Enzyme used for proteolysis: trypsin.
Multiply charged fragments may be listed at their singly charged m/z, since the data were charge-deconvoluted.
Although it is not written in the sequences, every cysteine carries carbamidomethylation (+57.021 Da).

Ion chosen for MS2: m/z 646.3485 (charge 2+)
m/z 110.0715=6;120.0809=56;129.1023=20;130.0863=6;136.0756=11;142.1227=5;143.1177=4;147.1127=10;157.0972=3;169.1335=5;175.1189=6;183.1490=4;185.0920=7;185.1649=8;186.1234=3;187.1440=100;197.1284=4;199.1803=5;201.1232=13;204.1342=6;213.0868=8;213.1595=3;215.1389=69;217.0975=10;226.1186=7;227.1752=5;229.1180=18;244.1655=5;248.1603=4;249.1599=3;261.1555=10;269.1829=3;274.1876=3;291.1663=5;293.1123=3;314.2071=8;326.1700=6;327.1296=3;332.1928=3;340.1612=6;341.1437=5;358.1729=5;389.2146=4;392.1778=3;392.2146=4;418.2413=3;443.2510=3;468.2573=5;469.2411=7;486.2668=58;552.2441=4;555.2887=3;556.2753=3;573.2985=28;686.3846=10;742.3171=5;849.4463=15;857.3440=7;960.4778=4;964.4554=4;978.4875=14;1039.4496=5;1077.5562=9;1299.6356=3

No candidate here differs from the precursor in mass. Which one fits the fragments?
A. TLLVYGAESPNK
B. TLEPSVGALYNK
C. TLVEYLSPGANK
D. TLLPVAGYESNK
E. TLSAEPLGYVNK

TLVEYLSPGANK, option C.

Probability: 0.99
Peak annotations:
- 129.10: y1-H2O
- 130.09: y1-NH3
- 136.08: immonium Y
- 147.11: y1
- 157.10: int SP-CO
- 185.09: int SP
- 185.16: int LV-CO
- 187.14: a2
- 197.13: b2-H2O
- 201.12: int LS
- 213.16: int LV
- 215.14: b2
- 226.12: int PGA
- 229.12: int VE
- 261.16: y2
- 293.11: int EY
- 314.21: b3
- 332.19: y3
- 340.16: int PGAN
- 389.21: y4
- 443.25: b4
- 469.24: y5-NH3
- 486.27: y5
- 555.29: y6-H2O
- 556.28: y6-NH3
- 573.30: y6
- 686.38: y7
- 849.45: y8
- 960.48: y9-H2O
- 978.49: y9
- 1077.56: y10